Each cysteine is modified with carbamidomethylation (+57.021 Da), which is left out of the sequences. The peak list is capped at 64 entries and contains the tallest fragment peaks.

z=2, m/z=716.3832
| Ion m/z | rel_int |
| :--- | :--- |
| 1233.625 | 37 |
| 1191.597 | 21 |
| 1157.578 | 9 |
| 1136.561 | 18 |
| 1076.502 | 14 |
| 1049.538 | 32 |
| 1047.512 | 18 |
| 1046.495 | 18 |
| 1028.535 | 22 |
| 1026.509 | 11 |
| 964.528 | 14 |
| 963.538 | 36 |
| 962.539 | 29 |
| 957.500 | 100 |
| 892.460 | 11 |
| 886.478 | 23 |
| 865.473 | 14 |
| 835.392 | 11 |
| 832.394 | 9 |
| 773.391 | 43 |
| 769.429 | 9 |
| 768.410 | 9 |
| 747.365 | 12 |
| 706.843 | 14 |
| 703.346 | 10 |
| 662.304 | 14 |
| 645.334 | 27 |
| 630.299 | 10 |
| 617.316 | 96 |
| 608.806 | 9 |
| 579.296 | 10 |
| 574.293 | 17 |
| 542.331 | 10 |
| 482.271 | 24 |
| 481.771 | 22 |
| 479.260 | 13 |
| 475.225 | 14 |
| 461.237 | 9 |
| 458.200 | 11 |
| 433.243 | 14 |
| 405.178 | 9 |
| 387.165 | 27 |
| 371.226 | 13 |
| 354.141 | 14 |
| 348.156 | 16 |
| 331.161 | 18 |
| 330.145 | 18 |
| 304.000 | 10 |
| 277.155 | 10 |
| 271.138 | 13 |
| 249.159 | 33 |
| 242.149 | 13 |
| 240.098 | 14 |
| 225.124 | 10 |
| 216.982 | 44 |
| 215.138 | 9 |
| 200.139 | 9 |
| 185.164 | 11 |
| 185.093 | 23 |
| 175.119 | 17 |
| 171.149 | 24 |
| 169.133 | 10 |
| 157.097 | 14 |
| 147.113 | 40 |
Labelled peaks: 175.12 y1 | 475.23 y4 | 574.29 y5 | 645.33 y6 | 773.39 y7 | 886.48 y8 | 1049.54 y9 | 1136.56 y10 | 1233.63 y11 | 617.32 y11(2+) | 458.20 y4-NH3 | 608.81 y11-NH3(2+) | 769.43 b7-H2O | 171.15 a2 | 271.14 int(VNG) | 330.15 int(PSY-H2O) | 348.16 int(PSY) | 461.24 int(PSYL)
Plausible peptides:
- VVPSYLQAVNGER	high, 99%
PTMs: none | Chemical formula: C63H102N18O20 | Monoisotopic mass: 1430.7518 Da | Error: +0.0 ppm | Intensity explained: 34% | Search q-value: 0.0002 | From protein: Importin 4 (IPO4, A0A3Q1N3C7) | Residues: 751-763 | Organism: Bos taurus

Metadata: Sample from Bos taurus. The sample: material: testes parenchyma. The protease used was trypsin. Recorded with HCD fragmentation (instrument: Q Exactive).